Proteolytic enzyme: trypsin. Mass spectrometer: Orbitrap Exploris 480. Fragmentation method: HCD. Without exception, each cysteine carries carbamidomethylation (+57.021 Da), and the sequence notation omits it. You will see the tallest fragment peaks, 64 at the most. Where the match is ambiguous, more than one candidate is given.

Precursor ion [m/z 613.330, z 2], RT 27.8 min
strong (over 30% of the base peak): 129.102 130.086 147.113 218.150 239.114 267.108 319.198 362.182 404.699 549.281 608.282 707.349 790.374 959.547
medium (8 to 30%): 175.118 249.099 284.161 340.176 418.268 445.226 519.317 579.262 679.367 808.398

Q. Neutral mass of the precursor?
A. (m/z − 1.00728) × 2 = 1224.645 Da.

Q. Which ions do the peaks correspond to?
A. 267.108 is b2 | 147.113 is y1 | 129.102 is y1-H2O | 319.198 is y3 | 239.114 is a2 | 608.282 is b5 | 130.086 is y1-NH3 | 218.150 is y2 | 959.547 is y9 | 707.349 is b6 | 404.699 is b7^2 | 362.182 is b3-H2O | 790.374 is b7-H2O | 249.099 is b2-H2O | 519.317 is y5 | 808.398 is b7 | 445.226 is b8-H2O^2 | 418.268 is y4

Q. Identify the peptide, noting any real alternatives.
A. HELNNVTVTAK
How sure: almost certain, 99%

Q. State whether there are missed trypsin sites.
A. None were missed.

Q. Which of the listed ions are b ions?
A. b2, b5, b6 and b7.

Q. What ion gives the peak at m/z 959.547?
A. The signal at m/z 959.547 is annotated y9: the last 9 residues (LNNVTVTAK), charge 1+.

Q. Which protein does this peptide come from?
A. Acyl-CoA dehydrogenase (Rmet_0945, Q1LPU5), residues 128 to 138.